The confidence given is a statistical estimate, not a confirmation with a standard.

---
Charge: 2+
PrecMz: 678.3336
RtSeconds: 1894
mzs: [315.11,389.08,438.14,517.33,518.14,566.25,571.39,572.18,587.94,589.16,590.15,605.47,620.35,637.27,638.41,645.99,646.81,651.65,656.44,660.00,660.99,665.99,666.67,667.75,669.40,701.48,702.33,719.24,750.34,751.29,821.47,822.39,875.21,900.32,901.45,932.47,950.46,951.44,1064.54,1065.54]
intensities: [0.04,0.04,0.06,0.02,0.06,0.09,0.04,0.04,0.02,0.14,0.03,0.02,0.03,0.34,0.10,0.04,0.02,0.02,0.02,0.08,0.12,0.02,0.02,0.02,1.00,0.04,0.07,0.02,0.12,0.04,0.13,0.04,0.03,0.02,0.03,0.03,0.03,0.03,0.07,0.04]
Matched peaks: 669.40: p-H2O²⁺, 637.27: y5, 589.16: b5-NH3, 821.47: y7, 750.34: y6, 638.41: y5 iso1, 566.25: y4, 1064.54: y9, 702.33: b6-NH3, 438.14: y3, 518.14: b4-NH3, 389.08: b3-NH3, 1065.54: y9 iso1, 822.39: y7 iso1, 751.29: y6 iso1, 950.46: y8, 932.47: y8-H2O, 901.45: b8-NH3, 620.35: y5-NH3, 590.15: b5-NH3 iso1, 719.24: b6, 900.32: b8-H2O
Rank 1: QYNEAIAQYQK
Chance of being right: 99%
Also possible: none
Formula: C60H90N16O20
Order not fixed by the main ion series: Q1-Y2, Y9-K11

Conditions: The peptides result from digestion with trypsin. These are CID spectra acquired on LTQ Orbitrap Velos. Low-resolution MS/MS; allow 0.5 m/z on fragment masses.